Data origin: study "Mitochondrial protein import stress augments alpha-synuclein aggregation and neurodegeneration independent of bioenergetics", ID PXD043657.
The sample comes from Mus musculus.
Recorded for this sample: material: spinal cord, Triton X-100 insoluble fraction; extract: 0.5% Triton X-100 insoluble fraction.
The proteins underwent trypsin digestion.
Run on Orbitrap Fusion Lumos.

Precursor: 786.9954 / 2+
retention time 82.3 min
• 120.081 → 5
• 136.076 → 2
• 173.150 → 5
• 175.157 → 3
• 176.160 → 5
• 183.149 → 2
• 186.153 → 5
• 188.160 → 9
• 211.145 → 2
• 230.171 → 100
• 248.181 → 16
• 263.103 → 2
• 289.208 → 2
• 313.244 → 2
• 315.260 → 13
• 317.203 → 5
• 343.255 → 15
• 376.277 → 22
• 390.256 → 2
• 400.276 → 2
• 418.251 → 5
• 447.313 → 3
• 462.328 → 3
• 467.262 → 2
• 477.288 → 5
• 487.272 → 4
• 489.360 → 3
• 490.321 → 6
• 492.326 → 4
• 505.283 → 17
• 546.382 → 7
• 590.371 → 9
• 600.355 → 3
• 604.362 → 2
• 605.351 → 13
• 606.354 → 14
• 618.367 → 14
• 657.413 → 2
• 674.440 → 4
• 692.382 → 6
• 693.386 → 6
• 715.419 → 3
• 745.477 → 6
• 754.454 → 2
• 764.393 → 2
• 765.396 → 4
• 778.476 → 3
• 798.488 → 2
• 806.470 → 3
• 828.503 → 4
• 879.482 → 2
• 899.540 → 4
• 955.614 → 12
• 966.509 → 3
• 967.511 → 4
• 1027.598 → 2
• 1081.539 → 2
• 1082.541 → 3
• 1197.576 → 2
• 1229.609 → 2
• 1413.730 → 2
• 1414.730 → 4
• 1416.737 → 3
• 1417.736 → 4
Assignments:
intact tag 230.171
a1 289.208
b1 317.203
y1 376.277
a2 390.256
b2 418.251
internal PLAQG 467.262
a3 477.288
b3-H2O 487.272
y2 489.360
b3 505.283
y3 546.382
a4 590.371
b4-H2O 600.355
b4 618.367
y4-NH3 657.413
y4 674.440
b5 715.419
y5 745.477
precursor-NH3 2+ 778.476
b6 828.503
b7 899.540
y7 955.614
b8 1027.598
Match: (tmt)-STSLPLAQGIK(tmt)
Confidence in the match: near certain
Chemical formula: C65[13C]8H127N15[15N]2O20
Precursor mass error: +7.0 ppm
Share of listed intensity explained: 56%
Bonds covered: 10 of 10
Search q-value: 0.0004
From protein: Alpha-aminoadipic semialdehyde dehydrogenase (Aldh7a1, Q9DBF1)
Organism: Mus musculus
Cleavage: one end was not made by the enzyme
Stretches of unproven order: none